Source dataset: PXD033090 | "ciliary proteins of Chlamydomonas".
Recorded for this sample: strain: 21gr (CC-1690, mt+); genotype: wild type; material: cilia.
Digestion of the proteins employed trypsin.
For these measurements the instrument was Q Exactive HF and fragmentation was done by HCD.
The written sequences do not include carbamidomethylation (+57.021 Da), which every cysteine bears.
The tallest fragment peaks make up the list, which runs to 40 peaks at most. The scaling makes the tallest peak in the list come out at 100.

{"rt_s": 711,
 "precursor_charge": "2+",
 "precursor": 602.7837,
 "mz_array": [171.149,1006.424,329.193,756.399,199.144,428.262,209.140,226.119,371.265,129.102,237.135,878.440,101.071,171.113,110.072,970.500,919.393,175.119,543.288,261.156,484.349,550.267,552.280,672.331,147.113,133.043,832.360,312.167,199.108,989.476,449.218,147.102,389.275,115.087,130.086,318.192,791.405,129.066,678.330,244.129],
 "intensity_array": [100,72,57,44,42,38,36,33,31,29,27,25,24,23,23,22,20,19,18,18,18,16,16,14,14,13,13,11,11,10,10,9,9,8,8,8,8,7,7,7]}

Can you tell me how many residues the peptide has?
Length: 11 residues.

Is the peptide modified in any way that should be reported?
No reportable modification.

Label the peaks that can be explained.
y1 +R (175.119), y3 +PG (329.193), y4 +V (428.262), y5 +D (543.288), y6 +E (672.331), y7 +C (832.360), y8 +S (919.393), y9 +S (1006.424), b2 +VV (199.144), y3-NH3 (312.167), a2 (171.149), immonium C(cam) (133.043)

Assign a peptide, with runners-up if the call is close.
VVSSCEDVPGR, probability 99%
Another precursor seems to contribute: TPQSLQTGMNK/2 at m/z 602.81, with y1 (147.113), b2 (199.108), y2 (261.156), y4 (449.218), y5 (550.267), y7 (791.405), y8 (878.440)